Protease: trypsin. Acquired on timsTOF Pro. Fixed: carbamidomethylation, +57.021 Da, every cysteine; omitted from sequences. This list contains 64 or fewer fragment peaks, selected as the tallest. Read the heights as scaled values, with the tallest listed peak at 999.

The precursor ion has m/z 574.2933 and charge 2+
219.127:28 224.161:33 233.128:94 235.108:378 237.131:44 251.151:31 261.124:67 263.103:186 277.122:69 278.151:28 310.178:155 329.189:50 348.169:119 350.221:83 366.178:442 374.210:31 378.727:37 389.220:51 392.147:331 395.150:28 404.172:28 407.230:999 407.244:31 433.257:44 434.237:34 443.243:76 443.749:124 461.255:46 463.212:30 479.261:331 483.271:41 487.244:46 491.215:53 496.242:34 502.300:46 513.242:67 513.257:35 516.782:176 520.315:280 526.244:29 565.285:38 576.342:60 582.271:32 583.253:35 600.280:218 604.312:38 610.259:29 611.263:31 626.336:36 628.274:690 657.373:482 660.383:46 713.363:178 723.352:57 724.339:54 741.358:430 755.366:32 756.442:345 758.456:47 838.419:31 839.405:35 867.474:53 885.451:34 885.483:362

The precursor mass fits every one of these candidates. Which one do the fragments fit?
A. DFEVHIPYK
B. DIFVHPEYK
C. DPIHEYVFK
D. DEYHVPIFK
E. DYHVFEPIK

DFEVHIPYK, option A. How many b and y ions does each candidate match? 16 for A, 3 for B, 1 for C, 1 for D and 1 for E.

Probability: 99%
Annotation: 233.13 int(PY-CO) | 235.11 a2 | 251.15 int(HI) | 261.12 int(PY) | 263.10 b2 | 310.18 y2 | 329.19 y5++ | 348.17 int(EVH-H2O) | 350.22 int(VHI) | 366.18 int(EVH) | 374.21 int(IPY) | 378.73 y6++ | 389.22 y3-H2O | 392.15 b3 | 407.23 y3 | 434.24 y7-H2O++ | 443.24 y7++ | 479.26 int(EVHI) | 491.22 b4 | 502.30 y4-H2O | 516.78 y8++ | 520.32 y4 | 565.29 precursor-H2O++ | 600.28 a5 | 610.26 b5-H2O | 628.27 b5 | 657.37 y5 | 713.36 a6 | 723.35 b6-H2O | 741.36 b6 | 756.44 y6 | 838.42 b7 | 867.47 y7-H2O | 885.48 y7